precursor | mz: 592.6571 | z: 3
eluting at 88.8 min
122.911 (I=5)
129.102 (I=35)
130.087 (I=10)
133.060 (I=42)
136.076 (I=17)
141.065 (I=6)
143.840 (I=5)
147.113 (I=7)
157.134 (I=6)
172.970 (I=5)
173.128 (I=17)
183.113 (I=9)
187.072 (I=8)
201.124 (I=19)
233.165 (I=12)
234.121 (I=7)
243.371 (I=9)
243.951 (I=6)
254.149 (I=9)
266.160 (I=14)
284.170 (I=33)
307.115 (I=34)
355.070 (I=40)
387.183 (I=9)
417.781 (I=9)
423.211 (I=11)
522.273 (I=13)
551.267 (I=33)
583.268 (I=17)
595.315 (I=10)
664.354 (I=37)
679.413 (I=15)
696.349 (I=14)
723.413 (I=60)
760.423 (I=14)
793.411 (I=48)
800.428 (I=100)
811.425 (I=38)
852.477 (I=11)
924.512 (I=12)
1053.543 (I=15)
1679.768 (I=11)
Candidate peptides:
- ERHQLFLEPQTIHK [almost certain, 99%]
Elemental formula: C80H126N24O22 | Calculated monoisotopic mass: 1774.9479 Da | Error: +0.9 ppm | Matched intensity: 42% | Cleavages seen: 8 of 13 | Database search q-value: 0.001 | Protein match: tRNA uridine 5-carboxymethylaminomethyl modification enzyme MnmG (mnmG, P56138) | Location: 288-301 | Order taken from the database: E1-H3, P9-I12
Fragment annotation:
y1-H2O	129.102
y1-NH3	130.087
y1	147.113
y2-H2O	266.160
y2	284.170
b3	423.211
b4	551.267
b5	664.354
y6	723.413
b6-H2O	793.411
b6	811.425
b7	924.512
b8	1053.543

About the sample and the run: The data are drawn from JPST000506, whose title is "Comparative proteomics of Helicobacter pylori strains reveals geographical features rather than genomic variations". Conditions of this sample: organism: Helicobacter pylori. Cleaved with trypsin.